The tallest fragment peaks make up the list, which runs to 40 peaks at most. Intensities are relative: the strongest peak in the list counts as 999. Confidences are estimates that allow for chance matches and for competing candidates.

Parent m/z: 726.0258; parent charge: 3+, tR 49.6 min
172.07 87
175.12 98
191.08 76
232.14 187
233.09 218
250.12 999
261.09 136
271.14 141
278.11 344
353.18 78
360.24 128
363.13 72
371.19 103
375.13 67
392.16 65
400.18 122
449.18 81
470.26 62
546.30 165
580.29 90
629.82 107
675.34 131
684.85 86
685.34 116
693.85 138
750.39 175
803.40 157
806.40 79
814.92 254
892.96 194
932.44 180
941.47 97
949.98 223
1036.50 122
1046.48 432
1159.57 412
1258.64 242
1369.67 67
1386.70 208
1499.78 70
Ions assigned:
* 175.12 = y1 +R
* 232.14 = y2 +G
* 360.24 = y3 +K
* 546.30 = y5 +GE
* 675.34 = y6 +E
* 803.40 = y7 +Q
* 932.44 = y8 +E
* 1046.48 = y9 +N
* 1159.57 = y10 +L
* 580.29 = y10(2+)
* 1258.64 = y11 +V
* 629.82 = y11(2+)
* 1386.70 = y12 +Q
* 693.85 = y12(2+)
* 1499.78 = y13 +I
* 750.39 = y13(2+)
* 814.92 = y14(2+) +E
* 892.96 = y16(2+) +GV
* 949.98 = y17(2+) +N
* 278.11 = b2 +NY
* 392.16 = b3 +N
* 449.18 = b4 +G
* 1369.67 = y12-17
* 684.85 = y12-18(2+)
* 685.34 = y12-17(2+)
* 806.40 = y14-17(2+)
* 941.47 = y17-17(2+)
* 261.09 = b2-17
* 375.13 = b3-17
* 250.12 = a2
* 172.07 = int. NG
* 271.14 = int. NGV
* 353.18 = int. EIQ-18
* 371.19 = int. EIQ
* 400.18 = int. NGVE
* 470.26 = int. VEIQ
First choice: NYNGVEIQVLNEQEGEKGR 99%
Modified residues: none
Molecular formula: C91H146N28O34
Theoretical neutral mass: 2175.0556 Da
Precursor mass error: -0.0 ppm
Explained intensity: 93%
Bond coverage: 16 of 18
From protein: Methylcytosine dioxygenase TET2 (Tet2, Q4JK59)
Location: 167-185
Neutral mass: 2175.056 Da

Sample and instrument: The sample under study is from Mus musculus. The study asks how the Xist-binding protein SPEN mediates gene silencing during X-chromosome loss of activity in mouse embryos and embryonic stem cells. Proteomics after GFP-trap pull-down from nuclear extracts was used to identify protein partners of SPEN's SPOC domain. Sample conditions: material: nuclear extract; extract: GFP-trap immunoprecipitate. The proteins were cleaved with trypsin. Mass spectrometer: Q Exactive HF-X. Fragmentation method: HCD.